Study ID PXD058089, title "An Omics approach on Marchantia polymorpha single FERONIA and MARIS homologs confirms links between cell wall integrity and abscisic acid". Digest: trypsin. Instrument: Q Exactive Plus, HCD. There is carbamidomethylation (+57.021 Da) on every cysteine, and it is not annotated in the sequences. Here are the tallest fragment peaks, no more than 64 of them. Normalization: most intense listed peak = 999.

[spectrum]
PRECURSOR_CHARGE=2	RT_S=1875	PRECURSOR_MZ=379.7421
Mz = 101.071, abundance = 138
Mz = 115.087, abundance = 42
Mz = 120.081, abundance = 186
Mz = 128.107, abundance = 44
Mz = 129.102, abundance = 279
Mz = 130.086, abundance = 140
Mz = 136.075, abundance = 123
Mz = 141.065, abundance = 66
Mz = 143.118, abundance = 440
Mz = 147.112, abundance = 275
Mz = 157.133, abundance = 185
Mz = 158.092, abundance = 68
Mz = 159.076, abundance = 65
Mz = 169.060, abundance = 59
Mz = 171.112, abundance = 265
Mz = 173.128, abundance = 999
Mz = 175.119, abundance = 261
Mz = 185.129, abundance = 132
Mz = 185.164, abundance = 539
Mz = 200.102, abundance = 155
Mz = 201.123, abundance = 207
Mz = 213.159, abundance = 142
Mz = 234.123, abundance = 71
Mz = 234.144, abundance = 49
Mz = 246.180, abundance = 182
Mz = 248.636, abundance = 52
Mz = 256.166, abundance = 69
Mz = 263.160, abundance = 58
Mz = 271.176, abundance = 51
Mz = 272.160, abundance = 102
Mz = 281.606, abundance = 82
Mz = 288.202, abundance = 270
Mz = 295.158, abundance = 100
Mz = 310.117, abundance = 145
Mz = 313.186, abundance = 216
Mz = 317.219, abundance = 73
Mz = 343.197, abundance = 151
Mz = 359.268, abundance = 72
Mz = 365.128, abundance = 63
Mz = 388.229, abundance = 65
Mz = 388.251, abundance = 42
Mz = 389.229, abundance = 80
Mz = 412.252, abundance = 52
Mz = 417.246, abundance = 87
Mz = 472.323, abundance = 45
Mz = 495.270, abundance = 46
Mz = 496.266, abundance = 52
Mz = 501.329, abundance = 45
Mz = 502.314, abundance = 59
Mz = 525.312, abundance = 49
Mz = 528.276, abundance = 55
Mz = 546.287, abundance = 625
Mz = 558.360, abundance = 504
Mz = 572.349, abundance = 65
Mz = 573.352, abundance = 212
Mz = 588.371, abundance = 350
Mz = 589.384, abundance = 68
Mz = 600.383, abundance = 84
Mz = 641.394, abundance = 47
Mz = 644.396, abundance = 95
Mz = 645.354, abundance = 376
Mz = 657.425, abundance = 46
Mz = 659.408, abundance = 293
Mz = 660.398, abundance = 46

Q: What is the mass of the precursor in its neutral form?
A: 757.470 Da, the result of (m/z minus 1.00728) times 2.

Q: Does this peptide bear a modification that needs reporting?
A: Negative.

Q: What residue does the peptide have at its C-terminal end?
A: K, that is, lysine.

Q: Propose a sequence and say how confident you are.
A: VASLAAVK
Estimated confidence: 99%

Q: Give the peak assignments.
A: y1-H2O = 129.10 | y1-NH3 = 130.09 | a2 = 143.12 | y1 = 147.11 | b2 = 171.11 | y2 = 246.18 | LAA internal = 256.17 | ASL internal = 272.16 | y3 = 317.22 | ASLA internal = 343.20 | y4 = 388.25 | y6 = 588.37 | y7-H2O = 641.39 | y7 = 659.41

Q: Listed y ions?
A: y1, y2, y3, y4, y6 and y7.

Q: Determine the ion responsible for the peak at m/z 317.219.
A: At m/z 317.219: y3, corresponding to the last 3 residues (AVK), charge 1+.

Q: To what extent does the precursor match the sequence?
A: Error -0.2 ppm vs. calculated m/z 379.7422.